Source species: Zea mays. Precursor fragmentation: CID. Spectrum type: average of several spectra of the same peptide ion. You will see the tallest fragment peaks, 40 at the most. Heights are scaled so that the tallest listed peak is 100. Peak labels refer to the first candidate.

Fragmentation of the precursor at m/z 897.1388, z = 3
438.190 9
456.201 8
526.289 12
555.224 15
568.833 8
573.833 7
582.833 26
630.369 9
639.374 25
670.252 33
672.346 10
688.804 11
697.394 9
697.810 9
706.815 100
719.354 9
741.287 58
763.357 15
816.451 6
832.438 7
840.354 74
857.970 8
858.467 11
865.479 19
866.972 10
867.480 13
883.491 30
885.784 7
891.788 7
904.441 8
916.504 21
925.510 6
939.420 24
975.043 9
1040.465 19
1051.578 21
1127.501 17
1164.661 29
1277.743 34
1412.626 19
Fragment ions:
555.224: y4
670.252: y5 +D
741.287: y6 +A
840.354: y7 +V
939.420: y8 +V
1040.465: y9 +T
1127.501: y10 +S
1412.626: y13 +PST
706.815: y13^2
763.357: y14^2 +L
697.394: b6
883.491: b8 +SV
1051.578: b10 +PA
526.289: b10^2
1164.661: b11 +L
582.833: b11^2
1277.743: b12 +L
639.374: b12^2
925.510: b18^2
975.043: b19^2 +V
697.810: y13-H2O^2
865.479: b8-H2O
573.833: b11-H2O^2
630.369: b12-H2O^2
816.451: b16-H2O^2
866.972: b17-H2O^2
916.504: b18-H2O^2
867.480: b17-H2O^2+i
Sequence: SFLVHLSVPALLPSTSTVVADGC[+57.0215]YR - very strong
Modified residues: carbamidomethylation on C23
Elemental formula: C121H193N31O36S
Matched intensity: 87%
Backbone bonds with an ion: 12 of 24
Residues whose order the peaks leave open: S1-L6, S7-V8, P9-A10, P13-T15, G22-R25